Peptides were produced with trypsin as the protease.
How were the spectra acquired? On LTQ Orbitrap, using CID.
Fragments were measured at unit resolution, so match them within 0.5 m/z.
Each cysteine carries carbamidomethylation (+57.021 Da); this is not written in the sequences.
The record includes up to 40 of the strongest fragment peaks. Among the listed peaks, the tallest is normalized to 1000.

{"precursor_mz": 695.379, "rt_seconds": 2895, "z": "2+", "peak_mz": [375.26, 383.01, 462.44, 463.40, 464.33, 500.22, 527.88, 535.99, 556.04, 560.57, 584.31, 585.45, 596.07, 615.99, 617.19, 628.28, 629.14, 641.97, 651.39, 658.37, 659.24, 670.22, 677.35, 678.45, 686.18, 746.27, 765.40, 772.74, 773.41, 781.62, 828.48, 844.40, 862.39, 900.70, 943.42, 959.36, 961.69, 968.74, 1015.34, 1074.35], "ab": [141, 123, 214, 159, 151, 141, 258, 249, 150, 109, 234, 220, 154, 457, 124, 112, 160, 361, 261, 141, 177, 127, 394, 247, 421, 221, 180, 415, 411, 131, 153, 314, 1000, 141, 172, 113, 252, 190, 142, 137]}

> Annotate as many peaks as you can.
* 375.26 = y3
* 462.44 = y4
* 500.22 = a5
* 781.62 = b8-H2O
* 862.39 = y8
* 961.69 = y9

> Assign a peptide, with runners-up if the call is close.
SVELVGTLESIDK
Confidence in the match: 99%
Other candidates: n/a

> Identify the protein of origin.
K Homology domain-containing protein (OsJ_25788, A3BNZ2), residues 201 to 213; the same sequence is also encoded elsewhere (other genes: 1).

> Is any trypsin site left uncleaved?
No missed cleavages.

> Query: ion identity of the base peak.
What appears at m/z 862.39 is y8, namely the last 8 residues (GTLESIDK), charge 1+.